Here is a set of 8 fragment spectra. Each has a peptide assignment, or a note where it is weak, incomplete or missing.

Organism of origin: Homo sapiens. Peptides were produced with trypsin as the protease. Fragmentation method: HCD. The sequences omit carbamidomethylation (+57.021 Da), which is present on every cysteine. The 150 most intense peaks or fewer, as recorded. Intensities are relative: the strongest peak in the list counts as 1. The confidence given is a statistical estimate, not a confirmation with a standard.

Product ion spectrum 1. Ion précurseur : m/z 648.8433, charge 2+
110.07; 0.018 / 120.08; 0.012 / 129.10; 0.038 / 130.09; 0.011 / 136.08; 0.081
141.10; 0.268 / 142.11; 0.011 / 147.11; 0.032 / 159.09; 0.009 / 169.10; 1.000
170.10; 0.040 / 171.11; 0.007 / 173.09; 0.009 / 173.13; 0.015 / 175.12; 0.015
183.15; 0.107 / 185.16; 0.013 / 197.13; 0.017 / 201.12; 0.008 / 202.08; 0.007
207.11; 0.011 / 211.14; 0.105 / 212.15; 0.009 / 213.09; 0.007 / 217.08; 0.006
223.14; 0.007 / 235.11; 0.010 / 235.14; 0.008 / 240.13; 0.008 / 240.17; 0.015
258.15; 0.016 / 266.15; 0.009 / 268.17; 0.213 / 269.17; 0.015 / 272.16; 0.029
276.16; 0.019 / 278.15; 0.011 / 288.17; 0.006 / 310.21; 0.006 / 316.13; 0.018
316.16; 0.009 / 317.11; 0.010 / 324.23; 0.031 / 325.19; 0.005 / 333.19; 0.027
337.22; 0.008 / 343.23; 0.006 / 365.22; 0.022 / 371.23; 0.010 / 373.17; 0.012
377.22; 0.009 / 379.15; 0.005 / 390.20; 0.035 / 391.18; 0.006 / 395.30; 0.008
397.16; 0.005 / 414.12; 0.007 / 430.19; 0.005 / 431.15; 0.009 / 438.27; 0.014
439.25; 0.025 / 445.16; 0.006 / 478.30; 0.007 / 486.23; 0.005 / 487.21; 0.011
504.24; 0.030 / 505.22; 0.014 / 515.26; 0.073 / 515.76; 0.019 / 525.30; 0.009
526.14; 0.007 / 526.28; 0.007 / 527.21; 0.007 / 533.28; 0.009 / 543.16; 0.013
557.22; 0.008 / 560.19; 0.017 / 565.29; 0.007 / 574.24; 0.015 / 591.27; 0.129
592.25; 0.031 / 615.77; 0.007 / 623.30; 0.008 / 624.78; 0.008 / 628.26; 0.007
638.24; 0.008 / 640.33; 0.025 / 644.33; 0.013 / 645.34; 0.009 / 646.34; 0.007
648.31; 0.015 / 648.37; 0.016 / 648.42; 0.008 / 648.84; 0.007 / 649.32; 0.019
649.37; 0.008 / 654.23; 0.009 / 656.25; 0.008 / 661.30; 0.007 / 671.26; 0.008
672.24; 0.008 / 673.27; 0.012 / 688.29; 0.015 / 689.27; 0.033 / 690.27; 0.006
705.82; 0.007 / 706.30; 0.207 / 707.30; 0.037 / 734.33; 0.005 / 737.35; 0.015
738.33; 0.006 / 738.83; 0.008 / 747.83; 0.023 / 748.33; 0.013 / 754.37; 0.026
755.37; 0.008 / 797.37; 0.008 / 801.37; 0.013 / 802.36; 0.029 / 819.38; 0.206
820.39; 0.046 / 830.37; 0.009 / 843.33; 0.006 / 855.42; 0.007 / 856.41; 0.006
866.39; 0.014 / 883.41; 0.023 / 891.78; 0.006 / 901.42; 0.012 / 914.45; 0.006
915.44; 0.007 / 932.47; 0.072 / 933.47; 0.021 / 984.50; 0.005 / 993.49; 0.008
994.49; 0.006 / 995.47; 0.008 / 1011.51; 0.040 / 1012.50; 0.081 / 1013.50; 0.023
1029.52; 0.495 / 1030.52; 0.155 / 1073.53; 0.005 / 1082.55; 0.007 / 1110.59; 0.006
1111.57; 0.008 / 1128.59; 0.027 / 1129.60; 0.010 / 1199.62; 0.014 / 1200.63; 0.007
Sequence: PAVPLLN(deam)SNNEK [fair, 80%] / PAVPLLNSN(deam)NEK [speculative, 15%]
The peaks do not settle the modification site.
From protein: Platelet endothelial cell adhesion molecule (PECAM1, P16284)
Organism: Homo sapiens
Annotation for the leading candidate: y1-H2O (129.10), y1-NH3 (130.09), a2 (141.10), a2 iso1 (142.11), y1 (147.11), b2 (169.10), b2 iso1 (170.10), int. AV (171.11), int. PL-CO (183.15), int. VP (197.13), int. SN (202.08), int. PL (211.14), int. PL iso1 (212.15), a3 (240.17), y2-H2O (258.15), b3 (268.17), b3 iso1 (269.17), y2 (276.16), int. VPL (310.21), int. N(deam)SN (317.11), int. PLL (324.23), a4 (337.22), b4 (365.22), y3-NH3 (373.17), y3 (390.20), int. LN(deam)SN (430.19), int. PLLN(deam) (439.25), b5 (478.30), y4-H2O (486.23), y4 (504.24), y9(2+) (515.26), y9(2+) iso1 (515.76), int. PLLN(deam)S (526.28), y5-NH3 (574.24), y5 (591.27), p-NH3(2+) (640.33), p(2+) (648.84), y6-H2O (688.29), y6-NH3 (689.27), y6-NH3 iso1 (690.27), y6 (706.30), y6 iso1 (707.30), y7-H2O (801.37), y7-NH3 (802.36), y7 (819.38), y7 iso1 (820.39), y8-H2O (914.45), y8-NH3 (915.44), y8 (932.47), y8 iso1 (933.47), y9-H2O (1011.51), y9-NH3 (1012.50), y9-NH3 iso1 (1013.50), y9 (1029.52), y9 iso1 (1030.52), y10-H2O (1110.59), y10-NH3 (1111.57), y10 (1128.59), y10 iso1 (1129.60), y11 (1199.62), y11 iso1 (1200.63)

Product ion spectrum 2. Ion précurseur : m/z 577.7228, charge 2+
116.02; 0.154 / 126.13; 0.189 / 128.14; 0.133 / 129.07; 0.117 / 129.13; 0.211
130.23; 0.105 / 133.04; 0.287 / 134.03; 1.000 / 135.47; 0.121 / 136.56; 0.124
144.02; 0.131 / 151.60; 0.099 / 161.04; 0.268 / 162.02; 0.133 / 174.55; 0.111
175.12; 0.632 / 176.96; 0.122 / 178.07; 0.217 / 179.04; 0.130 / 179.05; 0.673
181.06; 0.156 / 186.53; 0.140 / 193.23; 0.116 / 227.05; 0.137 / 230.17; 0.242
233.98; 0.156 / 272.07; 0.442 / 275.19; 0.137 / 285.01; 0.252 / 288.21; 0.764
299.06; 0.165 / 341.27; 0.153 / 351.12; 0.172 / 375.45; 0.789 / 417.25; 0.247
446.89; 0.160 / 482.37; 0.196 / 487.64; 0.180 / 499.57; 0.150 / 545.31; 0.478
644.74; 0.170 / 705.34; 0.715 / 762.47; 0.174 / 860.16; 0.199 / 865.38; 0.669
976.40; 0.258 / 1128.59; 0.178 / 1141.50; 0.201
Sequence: CQ(deam)CCQELR [fair, 75%] / CQCCQELR as its M+1 isotope [speculative, 20%]
Either deamidation, or the instrument picked a heavier isotope.
From protein: Mucin-5AC (MUC5AC, P98088)
Organism: Homo sapiens
Annotation for the leading candidate: a1 (133.04), y1 (175.12), b2-H2O (272.07), y2 (288.21), y3 (417.25), y4 (545.31), y5 (705.34), y6 (865.38), y7-H2O (976.40)

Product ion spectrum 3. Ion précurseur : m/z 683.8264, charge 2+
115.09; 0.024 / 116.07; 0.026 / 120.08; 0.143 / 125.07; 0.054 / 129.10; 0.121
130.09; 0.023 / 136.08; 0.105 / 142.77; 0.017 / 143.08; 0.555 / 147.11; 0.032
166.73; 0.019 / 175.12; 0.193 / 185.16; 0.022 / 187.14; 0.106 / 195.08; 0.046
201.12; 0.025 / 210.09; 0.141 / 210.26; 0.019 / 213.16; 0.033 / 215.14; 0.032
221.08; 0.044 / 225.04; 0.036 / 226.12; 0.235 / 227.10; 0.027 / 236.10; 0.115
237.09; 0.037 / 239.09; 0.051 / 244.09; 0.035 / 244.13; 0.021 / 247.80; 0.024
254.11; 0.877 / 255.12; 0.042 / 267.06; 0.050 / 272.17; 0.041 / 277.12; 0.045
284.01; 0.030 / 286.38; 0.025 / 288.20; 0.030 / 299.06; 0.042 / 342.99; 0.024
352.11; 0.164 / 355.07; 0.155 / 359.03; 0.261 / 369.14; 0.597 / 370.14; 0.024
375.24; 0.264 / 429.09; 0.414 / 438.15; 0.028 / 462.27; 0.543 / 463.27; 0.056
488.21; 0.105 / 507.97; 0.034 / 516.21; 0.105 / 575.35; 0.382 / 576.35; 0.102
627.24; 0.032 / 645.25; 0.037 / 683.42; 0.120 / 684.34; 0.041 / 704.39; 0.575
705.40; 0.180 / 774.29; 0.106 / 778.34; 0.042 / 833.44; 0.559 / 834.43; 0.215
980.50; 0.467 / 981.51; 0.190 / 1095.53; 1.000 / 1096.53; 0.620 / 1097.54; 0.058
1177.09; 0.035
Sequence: (ac)-TQDFEELSSIR [firm, 99%]
Theoretical neutral mass: 1365.6412 Da
From protein: Tribbles homolog 2 (TRIB2, Q92519)
Organism: Homo sapiens
Order taken from the database: T1-Q2
Annotation: a1 (116.07), imm. F (120.08), y1 (175.12), int. LS (201.12), int. QD (244.09), a2 (244.13), b2-H2O (254.11), b2-H2O iso1 (255.12), int. FE (277.12), y2 (288.20), b3-H2O (369.14), b3-H2O iso1 (370.14), y3 (375.24), y4 (462.27), y4 iso1 (463.27), b4-H2O (516.21), y5 (575.35), y5 iso1 (576.35), b5-H2O (645.25), y6 (704.39), y6 iso1 (705.40), b6-H2O (774.29), y7 (833.44), y7 iso1 (834.43), y8 (980.50), y8 iso1 (981.51), y9 (1095.53), y9 iso1 (1096.53), y9 iso2 (1097.54)

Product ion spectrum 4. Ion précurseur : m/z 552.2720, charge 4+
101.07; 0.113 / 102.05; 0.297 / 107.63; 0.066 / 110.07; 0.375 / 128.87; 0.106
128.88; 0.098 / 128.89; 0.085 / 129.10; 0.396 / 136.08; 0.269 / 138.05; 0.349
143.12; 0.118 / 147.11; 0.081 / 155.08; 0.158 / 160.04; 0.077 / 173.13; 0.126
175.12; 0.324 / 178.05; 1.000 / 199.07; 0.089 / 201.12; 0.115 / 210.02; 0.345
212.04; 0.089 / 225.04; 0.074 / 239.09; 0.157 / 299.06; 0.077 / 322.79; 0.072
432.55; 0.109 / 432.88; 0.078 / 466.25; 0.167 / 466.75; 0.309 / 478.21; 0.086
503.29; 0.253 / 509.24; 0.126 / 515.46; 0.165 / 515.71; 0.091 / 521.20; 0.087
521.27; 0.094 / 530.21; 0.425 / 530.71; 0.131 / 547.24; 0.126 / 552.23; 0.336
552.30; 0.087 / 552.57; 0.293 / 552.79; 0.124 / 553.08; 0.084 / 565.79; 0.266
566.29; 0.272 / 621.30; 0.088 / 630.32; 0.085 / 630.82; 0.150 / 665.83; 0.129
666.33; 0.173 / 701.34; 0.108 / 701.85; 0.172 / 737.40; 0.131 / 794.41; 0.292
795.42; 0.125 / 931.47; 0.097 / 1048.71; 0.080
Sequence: AM(ox)KELSEAAEAQHGPHSAVAR [good, 90%]
Theoretical neutral mass: 2205.0597 Da
From protein: Syntaxin-11 (STX11, O75558)
Organism: Homo sapiens
Order taken from the database: A1-E7, A11-Q12, P15-H16, S17-A20
Annotation: imm. Q (101.07), imm. E (102.05), imm. H (110.07), b2-CH4SO (155.08), y1 (175.12), y9(2+) (466.25), y5 (503.29), y10-H2O(2+) (521.27), y11(2+) (565.79), y11(2+) iso1 (566.29), y12-H2O(2+) (621.30), y12(2+) (630.32), y13(2+) (665.83), y13(2+) iso1 (666.33), y14(2+) (701.34), y7 (737.40), y8 (794.41), y8 iso1 (795.42), y9 (931.47)

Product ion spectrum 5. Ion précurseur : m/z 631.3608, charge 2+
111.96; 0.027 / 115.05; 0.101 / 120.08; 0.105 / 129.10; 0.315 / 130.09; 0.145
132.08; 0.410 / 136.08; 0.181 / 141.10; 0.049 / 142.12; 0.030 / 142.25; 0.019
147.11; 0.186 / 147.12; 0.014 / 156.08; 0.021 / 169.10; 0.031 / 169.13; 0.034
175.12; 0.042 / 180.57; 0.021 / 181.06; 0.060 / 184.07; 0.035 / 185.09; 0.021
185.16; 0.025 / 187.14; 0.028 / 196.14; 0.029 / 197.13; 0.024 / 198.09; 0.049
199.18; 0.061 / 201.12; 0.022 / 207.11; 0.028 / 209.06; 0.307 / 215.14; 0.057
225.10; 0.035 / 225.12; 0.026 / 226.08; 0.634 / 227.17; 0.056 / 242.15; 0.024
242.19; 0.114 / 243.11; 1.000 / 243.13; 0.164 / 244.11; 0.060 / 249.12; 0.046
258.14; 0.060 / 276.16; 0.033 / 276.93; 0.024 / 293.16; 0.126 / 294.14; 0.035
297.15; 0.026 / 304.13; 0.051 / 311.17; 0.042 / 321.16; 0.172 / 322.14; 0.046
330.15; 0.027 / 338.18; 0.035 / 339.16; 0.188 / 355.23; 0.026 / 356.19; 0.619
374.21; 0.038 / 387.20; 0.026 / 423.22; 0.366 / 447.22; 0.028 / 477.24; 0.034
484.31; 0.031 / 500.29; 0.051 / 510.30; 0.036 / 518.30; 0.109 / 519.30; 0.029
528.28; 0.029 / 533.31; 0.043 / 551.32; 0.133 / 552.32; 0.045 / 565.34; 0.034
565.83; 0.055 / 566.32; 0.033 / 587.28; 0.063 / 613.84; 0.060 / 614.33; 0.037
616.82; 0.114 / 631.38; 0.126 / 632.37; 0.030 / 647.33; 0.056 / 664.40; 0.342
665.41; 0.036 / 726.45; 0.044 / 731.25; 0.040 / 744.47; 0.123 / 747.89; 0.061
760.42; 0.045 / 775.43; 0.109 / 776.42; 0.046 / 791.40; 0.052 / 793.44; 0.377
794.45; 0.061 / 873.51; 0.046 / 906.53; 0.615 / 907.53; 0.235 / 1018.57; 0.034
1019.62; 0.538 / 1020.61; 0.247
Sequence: NQLIELKFEK [firm, 99%]
Theoretical neutral mass: 1260.7078 Da
From protein: Procollagen C-endopeptidase enhancer 2 (PCOLCE2, Q9UKZ9)
Organism: Homo sapiens
Order taken from the database: N1-Q2
Annotation: imm. F (120.08), y1-H2O (129.10), y1-NH3 (130.09), y1 (147.11), int. LI-CO (199.18), int. IE-CO (215.14), b2-H2O (225.10), int. IE-H2O (225.12), b2-NH3 (226.08), int. LI (227.17), int. QL (242.15), int. LK (242.19), b2 (243.11), int. IE (243.13), b2 iso1 (244.11), y2-H2O (258.14), y2 (276.16), b3-H2O (338.18), b3-NH3 (339.16), int. QLI (355.23), b3 (356.19), y3 (423.22), int. IELK (484.31), y8(2+) (510.30), int. ELKF (518.30), int. ELKF iso1 (519.30), y4-H2O (533.31), y4 (551.32), y4 iso1 (552.32), y9-H2O(2+) (565.34), y5 (664.40), y5 iso1 (665.41), y6-H2O (775.43), y6-NH3 (776.42), y6 (793.44), y6 iso1 (794.45), y7 (906.53), y7 iso1 (907.53), y8 (1019.62), y8 iso1 (1020.61)

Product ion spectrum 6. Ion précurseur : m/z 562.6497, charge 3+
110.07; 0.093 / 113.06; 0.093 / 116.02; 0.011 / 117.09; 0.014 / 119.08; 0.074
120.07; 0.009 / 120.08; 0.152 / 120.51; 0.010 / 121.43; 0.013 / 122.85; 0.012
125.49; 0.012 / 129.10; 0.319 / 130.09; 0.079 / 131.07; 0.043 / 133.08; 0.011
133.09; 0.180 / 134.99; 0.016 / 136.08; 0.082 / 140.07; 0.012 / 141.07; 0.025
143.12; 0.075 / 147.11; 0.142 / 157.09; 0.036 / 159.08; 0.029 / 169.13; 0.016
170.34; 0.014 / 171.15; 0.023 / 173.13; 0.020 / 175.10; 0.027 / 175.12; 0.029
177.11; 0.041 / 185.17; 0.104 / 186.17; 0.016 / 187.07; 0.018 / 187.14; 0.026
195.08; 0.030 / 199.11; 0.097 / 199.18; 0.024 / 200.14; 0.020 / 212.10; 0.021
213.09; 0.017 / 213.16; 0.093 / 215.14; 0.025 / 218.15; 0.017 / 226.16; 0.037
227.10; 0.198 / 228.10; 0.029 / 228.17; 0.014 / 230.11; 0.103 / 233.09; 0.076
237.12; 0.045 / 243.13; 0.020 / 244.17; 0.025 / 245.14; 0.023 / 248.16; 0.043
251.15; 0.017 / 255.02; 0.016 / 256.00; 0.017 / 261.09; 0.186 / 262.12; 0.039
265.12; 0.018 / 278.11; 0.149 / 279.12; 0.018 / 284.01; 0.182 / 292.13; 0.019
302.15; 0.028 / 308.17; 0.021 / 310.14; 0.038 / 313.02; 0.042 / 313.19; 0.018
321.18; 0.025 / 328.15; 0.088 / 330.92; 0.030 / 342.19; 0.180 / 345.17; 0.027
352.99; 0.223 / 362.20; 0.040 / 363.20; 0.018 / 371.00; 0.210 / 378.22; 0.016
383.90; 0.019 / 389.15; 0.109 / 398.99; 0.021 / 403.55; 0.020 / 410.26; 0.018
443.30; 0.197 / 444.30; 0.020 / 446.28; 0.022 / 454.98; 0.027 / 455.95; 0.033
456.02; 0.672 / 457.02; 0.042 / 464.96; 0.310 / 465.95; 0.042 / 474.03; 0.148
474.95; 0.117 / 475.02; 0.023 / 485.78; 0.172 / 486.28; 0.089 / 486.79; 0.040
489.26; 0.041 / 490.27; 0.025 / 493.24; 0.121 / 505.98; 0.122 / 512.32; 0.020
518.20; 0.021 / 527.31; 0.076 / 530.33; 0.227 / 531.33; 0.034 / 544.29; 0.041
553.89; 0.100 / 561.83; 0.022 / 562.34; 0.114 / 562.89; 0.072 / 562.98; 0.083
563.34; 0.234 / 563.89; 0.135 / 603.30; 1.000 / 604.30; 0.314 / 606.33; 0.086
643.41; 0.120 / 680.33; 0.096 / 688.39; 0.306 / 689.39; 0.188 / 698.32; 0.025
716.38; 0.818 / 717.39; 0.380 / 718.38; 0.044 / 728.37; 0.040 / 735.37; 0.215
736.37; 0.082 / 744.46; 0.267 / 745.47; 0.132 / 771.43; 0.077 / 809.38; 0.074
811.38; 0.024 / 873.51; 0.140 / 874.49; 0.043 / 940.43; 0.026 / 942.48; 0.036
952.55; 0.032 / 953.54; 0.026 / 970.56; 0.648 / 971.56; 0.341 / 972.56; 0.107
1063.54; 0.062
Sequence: RGQFNIPETLSPKAK [firm, 99%]
Theoretical neutral mass: 1684.9261 Da
From protein: Tribbles homolog 2 (TRIB2, Q92519)
Organism: Homo sapiens
Order taken from the database: R1-Q3, P12-K13
Annotation: imm. F (120.08), y1-H2O (129.10), y1-NH3 (130.09), y1 (147.11), y2-H2O (200.14), y2 (218.15), b5(2+) (302.15), int. PET-H2O (310.14), int. SPK (313.19), int. PET (328.15), b3 (342.19), y4 (443.30), y4 iso1 (444.30), y9(2+) (485.78), y9(2+) iso1 (486.28), y9(2+) iso2 (486.79), b4 (489.26), b4 iso1 (490.27), y5-H2O (512.32), y5 (530.33), y5 iso1 (531.33), b5 (603.30), b5 iso1 (604.30), y6 (643.41), a6 (688.39), a6 iso1 (689.39), b6 (716.38), b6 iso1 (717.39), y7 (744.46), y8 (873.51), b8 (942.48), y9-H2O (952.55), y9 (970.56), y9 iso1 (971.56), y9 iso2 (972.56)

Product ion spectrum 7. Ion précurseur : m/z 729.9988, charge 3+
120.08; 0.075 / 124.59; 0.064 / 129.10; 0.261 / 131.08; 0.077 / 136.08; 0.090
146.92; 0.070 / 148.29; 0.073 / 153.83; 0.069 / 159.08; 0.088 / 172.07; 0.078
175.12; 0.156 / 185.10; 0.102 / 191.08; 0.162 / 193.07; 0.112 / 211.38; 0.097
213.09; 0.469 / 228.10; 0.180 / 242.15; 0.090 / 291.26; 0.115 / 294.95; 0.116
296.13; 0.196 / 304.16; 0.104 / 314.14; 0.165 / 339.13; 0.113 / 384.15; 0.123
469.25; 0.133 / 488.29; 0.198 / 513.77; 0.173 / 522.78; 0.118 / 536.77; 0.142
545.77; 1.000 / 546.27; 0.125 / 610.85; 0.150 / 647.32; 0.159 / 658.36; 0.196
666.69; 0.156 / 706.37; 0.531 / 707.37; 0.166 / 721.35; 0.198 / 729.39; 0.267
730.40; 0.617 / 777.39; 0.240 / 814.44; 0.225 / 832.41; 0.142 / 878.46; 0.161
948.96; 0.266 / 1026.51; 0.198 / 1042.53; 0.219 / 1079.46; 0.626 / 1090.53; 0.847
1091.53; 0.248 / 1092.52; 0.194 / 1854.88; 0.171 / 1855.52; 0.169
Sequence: ASMMYLENGTPDTAAM(ox)ALER [good, 90%]
Theoretical neutral mass: 2186.9646 Da
From protein: Gamma-soluble NSF attachment protein (NAPG, Q99747)
Organism: Homo sapiens
Order taken from the database: A1-S2, M3-T10, P11-D12, A15-M16, A17-L18
Annotation: a2 (131.08), imm. Y (136.08), b2 (159.08), y1 (175.12), int. TPD-H2O (296.13), y2 (304.16), int. TPD (314.14), y4 (488.29), y10-CH4SO(2+) (513.77), y10-H2O(2+) (536.77), y10(2+) (545.77), y6 (706.37), y6 iso1 (707.37), y7 (777.39), y8 (878.46), y10 (1090.53), y10 iso1 (1091.53)

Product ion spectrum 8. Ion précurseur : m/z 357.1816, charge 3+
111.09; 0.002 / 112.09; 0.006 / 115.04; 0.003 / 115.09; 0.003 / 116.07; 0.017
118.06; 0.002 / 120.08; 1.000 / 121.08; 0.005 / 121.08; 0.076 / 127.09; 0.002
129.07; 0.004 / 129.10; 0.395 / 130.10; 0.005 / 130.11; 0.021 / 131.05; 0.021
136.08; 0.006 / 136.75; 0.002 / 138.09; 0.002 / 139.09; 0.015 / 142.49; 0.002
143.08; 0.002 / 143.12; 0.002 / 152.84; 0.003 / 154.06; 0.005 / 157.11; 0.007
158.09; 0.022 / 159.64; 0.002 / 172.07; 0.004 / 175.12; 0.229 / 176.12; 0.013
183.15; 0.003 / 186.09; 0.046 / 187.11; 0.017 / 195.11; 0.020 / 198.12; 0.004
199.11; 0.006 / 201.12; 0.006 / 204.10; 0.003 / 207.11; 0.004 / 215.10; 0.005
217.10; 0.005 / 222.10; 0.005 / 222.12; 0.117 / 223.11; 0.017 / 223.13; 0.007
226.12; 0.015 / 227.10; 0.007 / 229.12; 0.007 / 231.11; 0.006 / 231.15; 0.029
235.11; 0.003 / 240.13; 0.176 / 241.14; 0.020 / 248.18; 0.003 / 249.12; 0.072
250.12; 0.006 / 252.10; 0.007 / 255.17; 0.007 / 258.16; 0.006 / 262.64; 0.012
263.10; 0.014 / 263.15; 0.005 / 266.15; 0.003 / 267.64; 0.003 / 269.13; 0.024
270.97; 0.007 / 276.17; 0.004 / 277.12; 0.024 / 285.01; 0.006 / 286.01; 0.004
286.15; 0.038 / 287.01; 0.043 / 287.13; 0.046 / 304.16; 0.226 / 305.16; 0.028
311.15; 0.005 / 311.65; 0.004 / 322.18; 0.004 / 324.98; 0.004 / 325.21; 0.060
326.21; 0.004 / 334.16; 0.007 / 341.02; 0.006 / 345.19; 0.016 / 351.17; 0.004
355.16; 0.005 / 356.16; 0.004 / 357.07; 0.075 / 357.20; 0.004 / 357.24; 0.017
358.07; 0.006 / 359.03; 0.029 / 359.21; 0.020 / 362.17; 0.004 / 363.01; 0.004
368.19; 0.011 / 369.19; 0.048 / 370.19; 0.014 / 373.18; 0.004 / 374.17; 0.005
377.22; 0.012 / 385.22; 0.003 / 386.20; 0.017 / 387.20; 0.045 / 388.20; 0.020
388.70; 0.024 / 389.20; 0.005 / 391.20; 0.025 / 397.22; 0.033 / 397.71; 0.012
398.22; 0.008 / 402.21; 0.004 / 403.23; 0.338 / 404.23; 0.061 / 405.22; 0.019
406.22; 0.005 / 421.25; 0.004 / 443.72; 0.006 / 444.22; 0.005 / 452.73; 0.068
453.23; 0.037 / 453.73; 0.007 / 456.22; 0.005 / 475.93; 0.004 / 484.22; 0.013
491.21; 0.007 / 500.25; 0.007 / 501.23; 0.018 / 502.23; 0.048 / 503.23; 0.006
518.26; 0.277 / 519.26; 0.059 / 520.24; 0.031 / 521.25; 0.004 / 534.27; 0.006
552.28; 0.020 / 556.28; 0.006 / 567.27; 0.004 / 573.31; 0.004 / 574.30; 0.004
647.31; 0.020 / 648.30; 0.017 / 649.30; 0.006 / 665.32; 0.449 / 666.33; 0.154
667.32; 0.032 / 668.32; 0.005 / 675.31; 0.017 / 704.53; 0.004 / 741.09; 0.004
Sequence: FEKFDVER [firm, 99%]
Theoretical neutral mass: 1068.5240 Da
From protein: Procollagen C-endopeptidase enhancer 2 (PCOLCE2, Q9UKZ9)
Organism: Homo sapiens
Order taken from the database: F1-E2
Annotation: imm. R-NH3 (112.09), imm. F (120.08), imm. F iso1 (121.08), y1-H2O (157.11), y1-NH3 (158.09), y1 (175.12), y1 iso1 (176.12), int. DV-CO (187.11), int. VE-CO (201.12), int. DV (215.10), int. VE (229.12), int. FD-CO (235.11), int. KF-CO (248.18), a2 (249.12), a2 iso1 (250.12), int. FD (263.10), b4-H2O(2+) (267.64), int. KF (276.17), b2 (277.12), y2-H2O (286.15), y2-NH3 (287.13), y2 (304.16), y2 iso1 (305.16), b5(2+) (334.16), int. FDV (362.17), a3 (377.22), y3-H2O (385.22), y3-NH3 (386.20), b3-H2O (387.20), b3-H2O iso1 (388.20), y6-NH3(2+) (388.70), y6-NH3(2+) iso1 (389.20), int. KFD (391.20), y6(2+) (397.22), y6(2+) iso1 (397.71), y6(2+) iso2 (398.22), y3 (403.23), y3 iso1 (404.23), b3 (405.22), y7-H2O(2+) (452.73), y7-H2O(2+) iso1 (453.23), y7-H2O(2+) iso2 (453.73), int. FDVE (491.21), y4-H2O (500.25), y4-NH3 (501.23), y4 (518.26), y4 iso1 (519.26), int. EKFD (520.24), int. EKFD iso1 (521.25), b4-H2O (534.27), b4 (552.28), y5-H2O (647.31), y5-NH3 (648.30), y5-NH3 iso1 (649.30), y5 (665.32), y5 iso1 (666.33)